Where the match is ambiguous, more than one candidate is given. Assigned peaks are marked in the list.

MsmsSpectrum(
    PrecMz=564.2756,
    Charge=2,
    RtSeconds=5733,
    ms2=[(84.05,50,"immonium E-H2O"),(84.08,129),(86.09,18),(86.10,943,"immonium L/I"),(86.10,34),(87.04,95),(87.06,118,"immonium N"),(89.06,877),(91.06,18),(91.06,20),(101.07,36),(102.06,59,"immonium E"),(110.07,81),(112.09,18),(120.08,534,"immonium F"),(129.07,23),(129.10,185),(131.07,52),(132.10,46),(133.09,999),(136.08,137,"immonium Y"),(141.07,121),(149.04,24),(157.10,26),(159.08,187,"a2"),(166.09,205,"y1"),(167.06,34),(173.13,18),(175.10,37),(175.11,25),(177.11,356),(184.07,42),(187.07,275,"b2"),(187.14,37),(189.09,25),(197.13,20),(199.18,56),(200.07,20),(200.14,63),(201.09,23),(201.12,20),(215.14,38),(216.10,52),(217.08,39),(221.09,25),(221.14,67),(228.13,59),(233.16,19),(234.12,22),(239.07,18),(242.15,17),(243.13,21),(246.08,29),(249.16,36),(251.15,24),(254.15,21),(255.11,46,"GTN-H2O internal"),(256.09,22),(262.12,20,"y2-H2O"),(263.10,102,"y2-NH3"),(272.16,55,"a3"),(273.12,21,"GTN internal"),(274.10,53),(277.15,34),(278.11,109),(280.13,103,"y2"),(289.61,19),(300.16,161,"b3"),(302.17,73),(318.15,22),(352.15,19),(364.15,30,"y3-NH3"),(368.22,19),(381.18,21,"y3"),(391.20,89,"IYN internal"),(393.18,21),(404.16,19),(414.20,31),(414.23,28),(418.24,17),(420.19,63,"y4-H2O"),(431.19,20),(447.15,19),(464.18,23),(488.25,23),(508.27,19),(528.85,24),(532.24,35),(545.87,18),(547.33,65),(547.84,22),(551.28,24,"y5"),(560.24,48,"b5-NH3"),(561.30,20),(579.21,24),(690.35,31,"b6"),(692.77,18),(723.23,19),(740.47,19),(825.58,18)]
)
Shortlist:
#1 GEIYNIGTNF [99%]
Formula: C51H74N12O17; Calculated mass: 1126.5295 Da; Precursor error: +6.3 ppm; Intensity explained: 40%; Protein: dTDP-D-glucose 4,6-dehydratase (TGDS, O95455); Residues: 252-261; Taxon: Homo sapiens; Precursor neutral mass: 1126.537 Da

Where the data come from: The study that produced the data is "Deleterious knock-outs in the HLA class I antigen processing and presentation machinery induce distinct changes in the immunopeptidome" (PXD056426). The sample originates from Homo sapiens. Experimental condition: strain: HAP1; material: cultured cells; extract: HLA class I immunopeptides (W6/32 immunoprecipitation). Note that the peptides were measured with no protease digestion. The mass spectrometer used was Q Exactive HF, with HCD as the fragmentation method.